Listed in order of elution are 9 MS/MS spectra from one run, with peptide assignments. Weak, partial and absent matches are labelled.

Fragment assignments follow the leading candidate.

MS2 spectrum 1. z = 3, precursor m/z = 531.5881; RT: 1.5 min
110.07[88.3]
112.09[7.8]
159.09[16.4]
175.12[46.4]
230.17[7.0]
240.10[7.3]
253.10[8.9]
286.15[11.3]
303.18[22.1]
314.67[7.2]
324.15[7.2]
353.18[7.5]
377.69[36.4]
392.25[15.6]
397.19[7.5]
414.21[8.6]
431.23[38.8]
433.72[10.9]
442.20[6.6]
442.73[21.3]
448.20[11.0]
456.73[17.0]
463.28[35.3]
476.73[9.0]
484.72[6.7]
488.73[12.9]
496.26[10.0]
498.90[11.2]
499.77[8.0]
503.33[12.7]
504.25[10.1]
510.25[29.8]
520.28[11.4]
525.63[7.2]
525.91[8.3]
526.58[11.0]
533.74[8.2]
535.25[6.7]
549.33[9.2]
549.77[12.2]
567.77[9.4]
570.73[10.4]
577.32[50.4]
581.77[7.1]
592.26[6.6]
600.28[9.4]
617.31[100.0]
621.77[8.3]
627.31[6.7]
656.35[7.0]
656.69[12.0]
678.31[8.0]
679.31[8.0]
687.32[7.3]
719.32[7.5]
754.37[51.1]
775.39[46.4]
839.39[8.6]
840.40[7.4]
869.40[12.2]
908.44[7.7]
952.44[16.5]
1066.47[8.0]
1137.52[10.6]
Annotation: 175.12 = y1+ +R, 303.18 = y2+ +Q, 431.23 = y3+ +Q, 617.31 = y4+ +W, 754.37 = y5+ +H, 377.69 = y5++, 869.40 = y6+ +D, 392.25 = b1+ +[+304.2071]-S, 463.28 = b2+ +A, 577.32 = b3+ +N, 839.39 = b5+ +M[+15.9949]D, 488.73 = b6++ +H, 581.77 = b7++ +W, 286.15 = y2-NH3+, 414.21 = y3-NH3+, 600.28 = y4-NH3+, 952.44 = y7-CH4SO+, 1066.47 = y8-CH4SO+, 1137.52 = y9-CH4SO+, 775.39 = b5-CH4SO+, 549.33 = a3+, 510.25 = prec-CH4SO+++, 525.91 = prec-NH3+++, 324.15 = int(HW), 110.07 = immonium H, 112.09 = immonium R-NH3, 159.09 = immonium W
Candidate: [+304.2071]-SANM[+15.9949]DHWQQR [99%]
Calculated monoisotopic mass: 1591.7486 Da; Error: -3.9 ppm; Bonds covered: 9 of 9; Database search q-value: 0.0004; Protein: Methionine adenosyltransferase 2 subunit beta (MAT2B, Q9NZL9); Location: 210-219

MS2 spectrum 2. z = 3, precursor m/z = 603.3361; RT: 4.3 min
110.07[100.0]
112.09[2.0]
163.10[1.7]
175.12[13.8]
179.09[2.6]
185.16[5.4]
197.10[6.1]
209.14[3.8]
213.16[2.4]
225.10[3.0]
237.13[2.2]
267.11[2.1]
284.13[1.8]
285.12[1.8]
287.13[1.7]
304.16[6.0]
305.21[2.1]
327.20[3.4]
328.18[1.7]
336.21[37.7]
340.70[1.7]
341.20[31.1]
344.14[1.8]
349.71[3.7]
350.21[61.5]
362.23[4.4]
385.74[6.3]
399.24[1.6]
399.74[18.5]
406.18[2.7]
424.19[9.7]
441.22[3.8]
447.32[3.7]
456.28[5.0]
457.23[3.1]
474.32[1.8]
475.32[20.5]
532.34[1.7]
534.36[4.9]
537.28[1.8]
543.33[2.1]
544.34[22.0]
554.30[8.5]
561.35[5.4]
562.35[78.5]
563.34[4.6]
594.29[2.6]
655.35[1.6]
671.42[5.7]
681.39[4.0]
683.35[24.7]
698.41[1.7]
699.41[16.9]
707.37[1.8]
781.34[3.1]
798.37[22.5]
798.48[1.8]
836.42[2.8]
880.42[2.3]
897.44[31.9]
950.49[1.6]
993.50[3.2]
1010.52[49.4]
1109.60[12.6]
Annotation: 175.12 = y1+ +R, 304.16 = y2+ +E, 441.22 = y3+ +H, 554.30 = y4+ +I, 683.35 = y5+ +E, 798.37 = y6+ +D, 897.44 = y7+ +V, 1010.52 = y8+ +I, 1109.60 = y9+ +V, 362.23 = b1+ +[+304.2071]-G, 475.32 = b2+ +I, 562.35 = b3+ +S, 699.41 = b4+ +H, 350.21 = b4++, 798.48 = b5+ +V, 399.74 = b5++, 456.28 = b6++ +I, 563.34 = b8++ +VD, 287.13 = y2-NH3+, 424.19 = y3-NH3+, 537.28 = y4-NH3+, 781.34 = y6-NH3+, 880.42 = y7-NH3+, 993.50 = y8-NH3+, 544.34 = b3-H2O+, 681.39 = b4-H2O+, 341.20 = b4-H2O++, 447.32 = a2+, 534.36 = a3+, 671.42 = a4+, 185.16 = int(VI-CO), 197.10 = int(SH-CO), 209.14 = int(HV-CO), 213.16 = int(VI), 225.10 = int(SH), 237.13 = int(HV), 267.11 = int(HE), 328.18 = int(IVD), 344.14 = int(VDE), 457.23 = int(IVDE), 110.07 = immonium H, 112.09 = immonium R-NH3, 305.21 = tag ion
Candidate: [+304.2071]-GISHVIVDEIHER [99%]
Calculated monoisotopic mass: 1806.9913 Da; Error: -2.7 ppm; Bonds covered: 12 of 12; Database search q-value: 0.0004; Protein: ATP-dependent RNA helicase A (DHX9, Q08211); Location: 504-516

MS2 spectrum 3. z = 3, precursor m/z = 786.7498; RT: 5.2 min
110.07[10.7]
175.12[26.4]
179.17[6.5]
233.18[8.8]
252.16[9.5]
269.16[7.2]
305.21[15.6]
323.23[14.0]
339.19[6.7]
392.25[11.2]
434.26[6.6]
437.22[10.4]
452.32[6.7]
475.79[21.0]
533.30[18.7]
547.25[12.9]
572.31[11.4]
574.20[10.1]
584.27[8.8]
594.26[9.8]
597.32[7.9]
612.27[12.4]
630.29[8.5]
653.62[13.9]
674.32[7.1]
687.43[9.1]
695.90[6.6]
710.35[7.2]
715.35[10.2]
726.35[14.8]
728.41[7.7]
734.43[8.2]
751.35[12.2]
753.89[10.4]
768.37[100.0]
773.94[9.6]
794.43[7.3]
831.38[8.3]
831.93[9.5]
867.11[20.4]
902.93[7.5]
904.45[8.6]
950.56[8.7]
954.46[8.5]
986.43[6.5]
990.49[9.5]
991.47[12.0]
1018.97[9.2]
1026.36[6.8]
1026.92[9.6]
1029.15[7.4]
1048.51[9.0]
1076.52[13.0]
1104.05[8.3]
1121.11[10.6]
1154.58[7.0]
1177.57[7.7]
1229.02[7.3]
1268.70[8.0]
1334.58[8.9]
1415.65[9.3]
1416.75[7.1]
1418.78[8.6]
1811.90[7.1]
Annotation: 950.56 = y5+, 475.79 = y5++, 533.30 = y6++ +D, 392.25 = b1+ +[+304.2071]-S, 687.43 = b4+ +PVV, 954.46 = b14++, 710.35 = y9-H2O++, 305.21 = tag ion
Candidate: [+304.2071]-SPVVFSQEDDREVDK[+304.2071] [90%]
Calculated monoisotopic mass: 2357.2360 Da; Error: -3.6 ppm; Bonds covered: 5 of 14; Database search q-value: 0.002; Protein: Histamine H1 receptor (HRH1, P35367); Location: 285-299

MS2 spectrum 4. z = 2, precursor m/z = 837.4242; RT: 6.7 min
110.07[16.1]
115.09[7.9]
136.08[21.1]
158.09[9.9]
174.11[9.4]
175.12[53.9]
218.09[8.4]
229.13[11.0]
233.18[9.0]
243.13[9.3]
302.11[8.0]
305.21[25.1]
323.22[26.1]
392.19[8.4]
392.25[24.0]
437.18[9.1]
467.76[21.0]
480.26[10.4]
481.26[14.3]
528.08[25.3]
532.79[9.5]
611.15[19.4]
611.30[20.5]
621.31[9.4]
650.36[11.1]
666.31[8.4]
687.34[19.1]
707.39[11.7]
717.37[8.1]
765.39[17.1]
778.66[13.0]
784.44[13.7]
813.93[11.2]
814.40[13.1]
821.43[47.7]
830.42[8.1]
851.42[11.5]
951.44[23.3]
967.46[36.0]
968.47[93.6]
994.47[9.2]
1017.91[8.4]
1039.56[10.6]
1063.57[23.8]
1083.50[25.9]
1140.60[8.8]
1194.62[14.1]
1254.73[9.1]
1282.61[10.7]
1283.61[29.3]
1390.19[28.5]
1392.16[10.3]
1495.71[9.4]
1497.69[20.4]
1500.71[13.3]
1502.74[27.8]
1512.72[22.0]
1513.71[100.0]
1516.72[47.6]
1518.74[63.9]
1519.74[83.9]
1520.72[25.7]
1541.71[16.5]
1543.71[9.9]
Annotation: 175.12 = y1+ +R, 480.26 = y4+ +AYA, 611.30 = y5+ +M, 967.46 = y8+ +NIE, 1282.61 = y11+ +SLD, 392.25 = b1+ +[+304.2071]-S, 707.39 = b4+ +SLD, 821.43 = b5+ +N, 1063.57 = b7+ +IE, 1194.62 = b8+ +M, 158.09 = y1-NH3+, 229.13 = y2-NH3+, 392.19 = y3-NH3+, 437.18 = int(MAYA), 136.08 = immonium Y, 305.21 = tag ion
Candidate: [+304.2071]-SSLDNIEMAYAR [99%]
Calculated monoisotopic mass: 1672.8415 Da; Error: -4.6 ppm; Bonds covered: 6 of 11; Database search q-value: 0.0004; Protein: Nuclear pore complex protein Nup93 (NUP93, Q8N1F7); Location: 176-187

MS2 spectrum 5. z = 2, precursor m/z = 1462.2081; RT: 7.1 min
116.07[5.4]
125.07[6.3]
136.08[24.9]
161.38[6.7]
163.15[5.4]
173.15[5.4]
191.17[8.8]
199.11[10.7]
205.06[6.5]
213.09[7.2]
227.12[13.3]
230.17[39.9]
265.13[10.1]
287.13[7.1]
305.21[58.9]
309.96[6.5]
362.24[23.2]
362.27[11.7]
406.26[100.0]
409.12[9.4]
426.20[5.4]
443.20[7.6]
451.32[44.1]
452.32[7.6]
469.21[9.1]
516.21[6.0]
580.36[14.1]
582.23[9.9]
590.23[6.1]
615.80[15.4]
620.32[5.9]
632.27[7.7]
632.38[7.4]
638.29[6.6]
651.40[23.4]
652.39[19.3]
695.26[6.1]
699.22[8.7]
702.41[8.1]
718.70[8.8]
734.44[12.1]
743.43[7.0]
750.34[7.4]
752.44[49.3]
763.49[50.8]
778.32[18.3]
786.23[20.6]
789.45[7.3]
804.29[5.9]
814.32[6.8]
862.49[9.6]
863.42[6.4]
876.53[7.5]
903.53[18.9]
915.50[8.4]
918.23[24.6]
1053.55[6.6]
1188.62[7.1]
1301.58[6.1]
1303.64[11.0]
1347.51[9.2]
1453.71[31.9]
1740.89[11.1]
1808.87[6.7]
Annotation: 451.32 = y1+ +K[+304.2071], 580.36 = y2+ +E, 651.40 = y3+ +A, 752.44 = y4+ +T, 915.50 = y5+ +Y, 1188.62 = y7+ +LC[+57.0215], 406.26 = b1+ +[+304.2071]-T, 702.41 = b4+ +PQA, 789.45 = b5+ +S, 1053.55 = b7+ +TY, 1303.64 = b9+ +SY, 734.44 = y4-H2O+, 1453.71 = prec-NH3++, 287.13 = int(QAS), 136.08 = immonium Y, 305.21 = tag ion
Candidate: [+304.2071]-TPQASTYSYETSDLC[+57.0215]YTAEK[+304.2071] [99%]
Calculated monoisotopic mass: 2922.4090 Da; Error: -2.5 ppm; Bonds covered: 11 of 19; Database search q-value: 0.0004; Protein: Microtubule-associated protein 1B (MAP1B, P46821); Location: 2051-2070

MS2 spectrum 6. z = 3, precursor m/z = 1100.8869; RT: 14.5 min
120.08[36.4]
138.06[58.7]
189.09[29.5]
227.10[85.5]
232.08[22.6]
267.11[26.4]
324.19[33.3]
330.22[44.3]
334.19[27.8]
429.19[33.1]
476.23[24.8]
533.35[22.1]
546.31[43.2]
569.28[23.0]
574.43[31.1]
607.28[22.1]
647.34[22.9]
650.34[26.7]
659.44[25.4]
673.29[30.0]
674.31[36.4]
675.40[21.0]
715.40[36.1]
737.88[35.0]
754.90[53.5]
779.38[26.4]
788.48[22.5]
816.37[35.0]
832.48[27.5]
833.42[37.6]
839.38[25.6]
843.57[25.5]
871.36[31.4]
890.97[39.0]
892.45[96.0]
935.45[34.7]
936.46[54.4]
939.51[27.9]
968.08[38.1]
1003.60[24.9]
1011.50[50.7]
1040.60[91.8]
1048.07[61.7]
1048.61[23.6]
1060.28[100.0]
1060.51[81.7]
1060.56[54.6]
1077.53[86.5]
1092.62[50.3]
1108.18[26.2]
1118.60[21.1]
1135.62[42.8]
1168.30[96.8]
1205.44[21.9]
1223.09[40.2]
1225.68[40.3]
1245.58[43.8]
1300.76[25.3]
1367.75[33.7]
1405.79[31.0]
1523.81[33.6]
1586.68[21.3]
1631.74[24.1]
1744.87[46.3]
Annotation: 1245.58 = y10+, 1631.74 = y13+ +WAE, 816.37 = y13++, 788.48 = b5+, 1118.60 = b8+ +ESN, 574.43 = a3+, 120.08 = immonium F
Candidate: [+304.2071]-ALLEGESNPEIVIWAEHVENMPSEFR [60%]; else something else [40%]

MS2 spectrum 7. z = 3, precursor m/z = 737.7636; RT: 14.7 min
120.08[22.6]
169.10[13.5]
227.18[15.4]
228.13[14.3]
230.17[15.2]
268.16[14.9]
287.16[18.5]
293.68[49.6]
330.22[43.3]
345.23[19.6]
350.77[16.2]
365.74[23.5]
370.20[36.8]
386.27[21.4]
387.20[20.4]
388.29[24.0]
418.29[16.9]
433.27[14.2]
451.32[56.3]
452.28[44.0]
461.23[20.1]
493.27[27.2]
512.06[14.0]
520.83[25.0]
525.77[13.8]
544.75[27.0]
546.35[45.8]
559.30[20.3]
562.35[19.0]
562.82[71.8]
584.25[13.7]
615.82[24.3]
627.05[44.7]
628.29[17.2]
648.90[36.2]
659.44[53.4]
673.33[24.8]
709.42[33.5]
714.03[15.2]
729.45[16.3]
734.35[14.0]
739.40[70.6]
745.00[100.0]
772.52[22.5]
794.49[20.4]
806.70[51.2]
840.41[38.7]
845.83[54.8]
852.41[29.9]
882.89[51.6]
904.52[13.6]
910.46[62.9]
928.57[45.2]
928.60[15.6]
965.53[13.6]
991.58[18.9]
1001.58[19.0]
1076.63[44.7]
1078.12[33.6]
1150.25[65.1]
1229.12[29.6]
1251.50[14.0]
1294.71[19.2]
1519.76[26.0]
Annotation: 451.32 = y1+ +K[+304.2071], 739.40 = y3+ +C[+57.0215]Q, 370.20 = y3++, 433.27 = b1+ +[+304.2071]-Q, 546.35 = b2+ +L, 659.44 = b3+ +I, 772.52 = b4+ +L, 562.35 = y2-NH3+, 1001.58 = b6-H2O+
Candidate: [+304.2071]-QLILSC[+57.0215]LLNIC[+57.0215]QK[+304.2071] [98%]
Calculated monoisotopic mass: 2210.2776 Da; Error: -3.9 ppm; Bonds covered: 6 of 12; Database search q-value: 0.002; Protein: HEAT repeat-containing protein 1 (HEATR1, Q9H583); Location: 1253-1265

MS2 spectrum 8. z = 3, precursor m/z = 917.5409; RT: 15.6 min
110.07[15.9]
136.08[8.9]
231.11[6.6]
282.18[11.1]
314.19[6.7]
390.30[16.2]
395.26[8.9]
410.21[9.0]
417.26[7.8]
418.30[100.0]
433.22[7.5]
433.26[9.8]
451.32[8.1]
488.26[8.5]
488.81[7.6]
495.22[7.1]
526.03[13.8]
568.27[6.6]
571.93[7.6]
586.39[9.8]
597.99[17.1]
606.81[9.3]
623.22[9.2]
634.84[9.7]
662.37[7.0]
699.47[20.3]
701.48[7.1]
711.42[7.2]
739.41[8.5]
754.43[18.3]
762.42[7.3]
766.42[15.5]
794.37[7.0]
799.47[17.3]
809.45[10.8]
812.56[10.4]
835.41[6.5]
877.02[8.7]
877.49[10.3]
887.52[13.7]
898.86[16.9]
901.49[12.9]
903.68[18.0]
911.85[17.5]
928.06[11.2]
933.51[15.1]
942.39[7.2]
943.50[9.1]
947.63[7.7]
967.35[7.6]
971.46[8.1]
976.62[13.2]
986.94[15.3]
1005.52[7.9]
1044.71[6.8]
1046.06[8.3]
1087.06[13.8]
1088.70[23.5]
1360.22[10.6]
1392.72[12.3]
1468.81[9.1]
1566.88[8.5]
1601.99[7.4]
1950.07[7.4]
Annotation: 451.32 = y1+ +K[+304.2071], 1468.81 = y10+, 418.30 = b1+ +[+304.2071]-I, 586.39 = b3+ +PA, 699.47 = b4+ +L, 812.56 = b5+ +L, 1088.70 = b7+ +YI, 390.30 = a1+, 282.18 = int(PAL), 395.26 = int(PALL), 433.22 = int(PPTH), 110.07 = immonium H, 136.08 = immonium Y
Candidate: [+304.2071]-IPALLYIPPTHTFLAFAEK[+304.2071] [90%]
Calculated monoisotopic mass: 2749.6068 Da; Error: -2.2 ppm; Bonds covered: 7 of 18; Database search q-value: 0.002; Protein: Sialidase-3 (NEU3, Q9UQ49); Location: 26-44

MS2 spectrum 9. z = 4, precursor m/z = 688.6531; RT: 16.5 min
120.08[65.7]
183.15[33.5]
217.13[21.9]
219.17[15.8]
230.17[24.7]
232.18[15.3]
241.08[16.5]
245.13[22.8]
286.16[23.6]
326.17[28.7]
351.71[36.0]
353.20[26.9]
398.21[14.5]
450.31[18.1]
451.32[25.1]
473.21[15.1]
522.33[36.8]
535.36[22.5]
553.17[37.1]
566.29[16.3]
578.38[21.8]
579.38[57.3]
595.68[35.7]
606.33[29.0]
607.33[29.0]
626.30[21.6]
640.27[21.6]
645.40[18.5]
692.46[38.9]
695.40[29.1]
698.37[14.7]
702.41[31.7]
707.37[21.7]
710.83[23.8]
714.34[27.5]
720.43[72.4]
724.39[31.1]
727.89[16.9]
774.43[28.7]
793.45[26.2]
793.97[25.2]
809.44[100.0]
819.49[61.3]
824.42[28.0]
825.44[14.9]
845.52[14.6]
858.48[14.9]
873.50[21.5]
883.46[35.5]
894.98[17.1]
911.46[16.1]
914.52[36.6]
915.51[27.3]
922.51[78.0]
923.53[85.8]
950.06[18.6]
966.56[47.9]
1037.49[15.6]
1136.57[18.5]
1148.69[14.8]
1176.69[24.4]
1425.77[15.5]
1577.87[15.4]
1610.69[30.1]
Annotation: 451.32 = y1+ +K[+304.2071], 579.38 = y3+ +GA, 692.46 = y4+ +I, 607.33 = b3+ +[+304.2071]-NST, 720.43 = b4+ +I, 819.49 = b5+ +V, 966.56 = b6+ +F, 1176.69 = b8+ +PL, 702.41 = b4-H2O+, 326.17 = int(PID), 473.21 = int(PIDM[+15.9949]), 120.08 = immonium F
Candidate: [+304.2071]-NSTIVFPLPIDM[+15.9949]LQGIIGAK[+304.2071] [90%]
Calculated monoisotopic mass: 2750.5902 Da; Error: -2.5 ppm; Bonds covered: 8 of 19; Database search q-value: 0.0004; Protein: Stomatin (STOM, P27105); Location: 264-283

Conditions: Origin (species): Homo sapiens. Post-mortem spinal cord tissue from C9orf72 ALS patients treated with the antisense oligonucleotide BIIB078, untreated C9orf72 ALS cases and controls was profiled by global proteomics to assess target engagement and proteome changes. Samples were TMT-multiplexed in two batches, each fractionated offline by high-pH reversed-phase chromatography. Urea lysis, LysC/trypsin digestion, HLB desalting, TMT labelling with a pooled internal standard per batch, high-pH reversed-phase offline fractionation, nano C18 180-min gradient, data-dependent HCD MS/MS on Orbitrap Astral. The enzyme used for digestion was trypsin. For these measurements the instrument was Orbitrap Astral and fragmentation was done by HCD.